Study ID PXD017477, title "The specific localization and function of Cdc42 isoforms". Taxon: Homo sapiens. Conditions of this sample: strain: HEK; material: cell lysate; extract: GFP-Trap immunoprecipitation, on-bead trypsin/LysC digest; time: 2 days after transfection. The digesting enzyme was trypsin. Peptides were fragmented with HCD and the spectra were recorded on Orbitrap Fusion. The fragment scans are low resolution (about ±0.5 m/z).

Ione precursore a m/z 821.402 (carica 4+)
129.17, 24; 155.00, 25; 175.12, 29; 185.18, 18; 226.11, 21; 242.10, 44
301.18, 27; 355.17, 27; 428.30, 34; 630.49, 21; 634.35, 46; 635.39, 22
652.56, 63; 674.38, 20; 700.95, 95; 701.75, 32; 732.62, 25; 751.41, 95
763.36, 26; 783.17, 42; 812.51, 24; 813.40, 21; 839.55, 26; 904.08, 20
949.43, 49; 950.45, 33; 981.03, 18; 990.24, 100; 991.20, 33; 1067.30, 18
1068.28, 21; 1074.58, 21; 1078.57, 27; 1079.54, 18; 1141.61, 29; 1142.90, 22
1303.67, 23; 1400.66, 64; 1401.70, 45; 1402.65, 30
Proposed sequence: HYLSEELRLPPQTLEGDPGAEGEEGTTTVR with an M+1 precursor (confidence 0.85); or something unlisted (confidence 0.15)
Monoisotopic mass: 3280.5848 Da; Matched intensity: 55%; Source protein: 7SK snRNA methylphosphate capping enzyme (MEPCE, Q7L2J0); Species: Homo sapiens; Order taken from the database: H1-Y2, L3-L9, P10-Q12, G16-D17, P18-G19, G22-E23, G25-V29
Identified fragments:
175.12,y1
634.35,y6
763.36,y7
949.43,y9
1078.57,y10
1303.67,y13
652.56,y13++
301.18,b2
1141.61,b9
732.62,b12++
783.17,b13++
839.55,b14++
904.08,b15++
990.24,b17++
1067.30,b19++
1400.66,y14-H2O
981.03,b17-H2O++
635.39,y6 iso1
950.45,y9 iso1
1079.54,y10 iso1
1401.70,y14-H2O iso1